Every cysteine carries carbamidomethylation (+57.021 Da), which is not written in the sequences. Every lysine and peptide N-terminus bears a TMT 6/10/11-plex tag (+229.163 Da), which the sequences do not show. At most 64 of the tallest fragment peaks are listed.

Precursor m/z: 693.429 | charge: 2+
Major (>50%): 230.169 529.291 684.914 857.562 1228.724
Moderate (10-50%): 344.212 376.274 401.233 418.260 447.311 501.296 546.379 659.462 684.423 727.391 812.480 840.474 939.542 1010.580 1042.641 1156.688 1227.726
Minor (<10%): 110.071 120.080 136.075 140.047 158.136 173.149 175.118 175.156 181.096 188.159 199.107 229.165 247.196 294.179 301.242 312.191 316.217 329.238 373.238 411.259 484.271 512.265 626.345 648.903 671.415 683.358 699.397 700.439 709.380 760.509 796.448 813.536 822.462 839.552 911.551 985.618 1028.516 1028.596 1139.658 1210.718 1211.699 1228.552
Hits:
1) NGQPTIVAK 0.99
Modifications: only the fixed ones; Calculated monoisotopic mass: 1384.8444 Da; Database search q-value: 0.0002; Protein: Metalloendopeptidase (NEMVEDRAFT_v1g124608, A7SNB7); Organism: Nematostella vectensis; Measured neutral mass: 1384.843 Da
Explained peaks:
529.291	b3
857.562	y6
230.169	cleaved tag
684.914	precursor-NH3(2+)
447.311	y2
501.296	a3
376.274	y1
546.379	y3
344.212	b1
401.233	b2
840.474	b6
939.542	b7
727.391	b5
1042.641	y8
684.423	precursor-H2O(2+)
659.462	y4
1010.580	b8
812.480	a6
316.217	a1
760.509	y5
312.191	internal-PTI
373.238	a2
512.265	b3-NH3
199.107	internal-PT
985.618	y7
709.380	b5-H2O
626.345	b4
294.179	internal-PTI-H2O
911.551	a7
839.552	y6-H2O
822.462	b6-H2O
181.096	internal-PT-H2O
699.397	a5
411.259	internal-PTIV

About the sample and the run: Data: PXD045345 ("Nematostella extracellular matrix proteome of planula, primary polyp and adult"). Source species: Nematostella vectensis. Sample conditions: material: decellularized mesoglea (extracellular matrix). Enzymatic digestion was performed using trypsin. Acquired on Q Exactive.